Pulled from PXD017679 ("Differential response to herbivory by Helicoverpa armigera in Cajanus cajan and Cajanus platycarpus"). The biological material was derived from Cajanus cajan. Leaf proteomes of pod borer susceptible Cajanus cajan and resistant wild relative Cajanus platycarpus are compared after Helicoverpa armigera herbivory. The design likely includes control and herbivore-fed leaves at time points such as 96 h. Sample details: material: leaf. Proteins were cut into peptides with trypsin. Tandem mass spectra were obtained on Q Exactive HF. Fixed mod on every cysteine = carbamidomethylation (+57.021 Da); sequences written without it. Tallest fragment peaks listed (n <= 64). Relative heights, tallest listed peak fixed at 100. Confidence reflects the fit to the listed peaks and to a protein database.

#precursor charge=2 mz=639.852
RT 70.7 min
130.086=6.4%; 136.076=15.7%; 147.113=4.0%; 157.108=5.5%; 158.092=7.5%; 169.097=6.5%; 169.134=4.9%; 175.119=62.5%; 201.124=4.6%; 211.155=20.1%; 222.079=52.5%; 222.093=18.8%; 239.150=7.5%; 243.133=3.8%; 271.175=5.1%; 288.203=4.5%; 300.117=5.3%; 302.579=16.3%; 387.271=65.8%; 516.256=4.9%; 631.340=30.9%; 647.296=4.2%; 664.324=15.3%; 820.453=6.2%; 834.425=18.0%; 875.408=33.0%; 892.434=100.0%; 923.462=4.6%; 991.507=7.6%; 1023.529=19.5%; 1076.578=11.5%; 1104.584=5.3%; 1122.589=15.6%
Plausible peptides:
* RVYNMIDVLR (confidence 99%)
PTMs: none
Formula: C56H95N17O15S
Protein: 4-hydroxy-tetrahydrodipicolinate reductase (KK1_003919, A0A151SSD4)
Protein positions: 250-259
Measured neutral mass: 1277.689 Da
Residues whose order the peaks leave open: Y3-M5, I6-D7
Fragment assignments: 136.08 is Y immonium | 157.11 is y1-H2O | 158.09 is y1-NH3 | 175.12 is y1 | 239.15 is b2-NH3 | 271.18 is y2-NH3 | 288.20 is y2 | 387.27 is y3 | 516.26 is b4-NH3 | 631.34 is parent-NH3^2+ | 647.30 is b5-NH3 | 664.32 is b5 | 875.41 is b7-NH3 | 892.43 is b7 | 991.51 is b8 | 1023.53 is y8 | 1104.58 is b9 | 1122.59 is y9